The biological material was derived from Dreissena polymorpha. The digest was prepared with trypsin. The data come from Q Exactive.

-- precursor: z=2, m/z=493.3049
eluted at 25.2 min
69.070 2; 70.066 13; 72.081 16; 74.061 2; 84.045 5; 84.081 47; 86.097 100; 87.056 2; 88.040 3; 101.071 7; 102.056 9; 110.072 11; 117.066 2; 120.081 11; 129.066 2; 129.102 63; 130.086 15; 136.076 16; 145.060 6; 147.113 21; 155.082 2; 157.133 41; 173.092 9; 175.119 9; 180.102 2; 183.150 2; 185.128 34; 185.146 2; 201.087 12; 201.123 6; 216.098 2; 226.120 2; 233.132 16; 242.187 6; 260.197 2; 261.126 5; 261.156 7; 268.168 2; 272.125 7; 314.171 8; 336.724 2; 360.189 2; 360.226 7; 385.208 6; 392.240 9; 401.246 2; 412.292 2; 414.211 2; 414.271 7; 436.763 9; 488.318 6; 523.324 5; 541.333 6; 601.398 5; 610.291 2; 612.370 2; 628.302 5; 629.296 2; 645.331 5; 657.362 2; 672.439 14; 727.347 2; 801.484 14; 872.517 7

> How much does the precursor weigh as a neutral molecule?
984.595 Da, found by subtracting 1.00728 from the m/z and multiplying the difference by 2.

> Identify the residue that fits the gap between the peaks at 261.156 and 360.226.
A difference of 99.070 is observed; it matches valine (V), residue mass 99.068.

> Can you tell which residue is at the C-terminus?
Lysine, i.e. K.

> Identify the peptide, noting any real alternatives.
#1 LAEALKVNK	very strong, 99%

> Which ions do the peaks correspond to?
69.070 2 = ?; 70.066 13 = ?; 72.081 16 = imm. V; 74.061 2 = ?; 84.045 5 = imm. E-H2O; 84.081 47 = imm. K-NH3; 86.097 100 = imm. L/I; 87.056 2 = imm. N; 88.040 3 = ?; 101.071 7 = ?; 102.056 9 = imm. E; 110.072 11 = ?; 117.066 2 = ?; 120.081 11 = ?; 129.066 2 = ?; 129.102 63 = y(1)-H2O+; 130.086 15 = y(1)-NH3+; 136.076 16 = ?; 145.060 6 = ?; 147.113 21 = y(1)+; 155.082 2 = ?; 157.133 41 = a(2)+; 173.092 9 = internal-AE-CO; 175.119 9 = ?; 180.102 2 = ?; 183.150 2 = ?; 185.128 34 = b(2)+; 185.146 2 = ?; 201.087 12 = internal-AE; 201.123 6 = ?; 216.098 2 = ?; 226.120 2 = ?; 233.132 16 = ?; 242.187 6 = internal-LK; 260.197 2 = ?; 261.126 5 = ?; 261.156 7 = y(2)+; 268.168 2 = ?; 272.125 7 = internal-AEA; 314.171 8 = b(3)+; 336.724 2 = y(6)++; 360.189 2 = ?; 360.226 7 = y(3)+; 385.208 6 = b(4)+; 392.240 9 = y(7)-H2O++; 401.246 2 = y(7)++; 412.292 2 = internal-ALKV; 414.211 2 = ?; 414.271 7 = ?; 436.763 9 = y(8)++; 488.318 6 = y(4)+; 523.324 5 = ?; 541.333 6 = ?; 601.398 5 = y(5)+; 610.291 2 = ?; 612.370 2 = ?; 628.302 5 = ?; 629.296 2 = ?; 645.331 5 = ?; 657.362 2 = ?; 672.439 14 = y(6)+; 727.347 2 = ?; 801.484 14 = y(7)+; 872.517 7 = y(8)+

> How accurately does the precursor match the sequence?
Expected m/z 493.3057; deviation -1.6 ppm.

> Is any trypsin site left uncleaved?
The number of missed sites is 1: after K6.